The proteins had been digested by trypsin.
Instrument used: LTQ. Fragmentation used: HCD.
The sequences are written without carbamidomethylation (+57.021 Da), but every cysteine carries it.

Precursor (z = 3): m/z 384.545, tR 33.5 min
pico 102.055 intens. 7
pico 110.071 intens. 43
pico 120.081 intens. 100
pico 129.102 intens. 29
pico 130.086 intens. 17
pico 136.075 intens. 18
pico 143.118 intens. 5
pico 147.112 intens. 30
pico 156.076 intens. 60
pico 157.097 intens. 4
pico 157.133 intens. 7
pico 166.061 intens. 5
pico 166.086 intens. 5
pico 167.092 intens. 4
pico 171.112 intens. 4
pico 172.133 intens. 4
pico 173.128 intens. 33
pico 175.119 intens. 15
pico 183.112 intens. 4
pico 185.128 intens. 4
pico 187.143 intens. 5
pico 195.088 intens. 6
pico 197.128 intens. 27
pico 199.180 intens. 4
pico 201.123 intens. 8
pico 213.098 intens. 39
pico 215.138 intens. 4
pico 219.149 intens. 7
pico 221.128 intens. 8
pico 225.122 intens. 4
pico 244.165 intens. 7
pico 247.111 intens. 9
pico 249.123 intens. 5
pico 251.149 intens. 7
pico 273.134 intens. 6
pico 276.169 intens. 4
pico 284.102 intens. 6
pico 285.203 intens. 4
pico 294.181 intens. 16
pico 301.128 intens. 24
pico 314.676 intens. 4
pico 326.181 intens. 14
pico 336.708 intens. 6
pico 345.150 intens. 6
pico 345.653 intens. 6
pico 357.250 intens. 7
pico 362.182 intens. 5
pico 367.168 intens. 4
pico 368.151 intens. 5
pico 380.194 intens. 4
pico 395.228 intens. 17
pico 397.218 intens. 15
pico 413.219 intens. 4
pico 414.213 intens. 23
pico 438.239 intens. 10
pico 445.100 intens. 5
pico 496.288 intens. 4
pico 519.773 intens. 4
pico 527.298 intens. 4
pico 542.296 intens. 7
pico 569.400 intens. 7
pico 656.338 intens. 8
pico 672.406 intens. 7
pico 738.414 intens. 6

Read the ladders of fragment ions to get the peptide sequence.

The precursor appears at m/z 384.545 with charge 3+; its neutral mass is 1150.613 Da.

y ions, from the C-terminus, starting at water plus a proton (19.018):
y1 156.076: +137.058 = H
y2 213.098: +57.022 = G
y3 326.181: +113.083 = L/I
y4 397.218: +71.037 = A
y5 496.288: +99.070 = V
y7 738.414: +242.126 = a gap that may be E + L/I, or K + N (this step gives no order)
What is left from the last y ion to MH+: 413.21 = a stretch of undetermined residues

Here is the b series, read from the N-terminus and starting from a proton (1.007):
b ion 414.213: +413.206 = a stretch of undetermined residues
b ion 527.298: +113.085 = L/I
b ion 656.338: +129.040 = E

These singly charged ions give only part of the sequence: [gap 413.206]LEVALGH. Any L could be I.

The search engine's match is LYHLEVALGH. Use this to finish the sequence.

413.206 = LYH (calculated 413.206)
Total: 1150.613 Da calculated, 1150.613 Da from the precursor.

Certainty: 0.99
Identified fragments: {"156.076": "y1", "213.098": "y2", "326.181": "y3", "397.218": "y4", "496.288": "y5", "738.414": "y7", "438.239": "y8 2+", "519.773": "y9 2+", "414.213": "b3", "527.298": "b4", "656.338": "b5", "195.088": "y2-H2O", "362.182": "int HLE-H2O", "380.194": "int HLE", "102.055": "E immonium", "110.071": "H immonium", "136.075": "Y immonium"}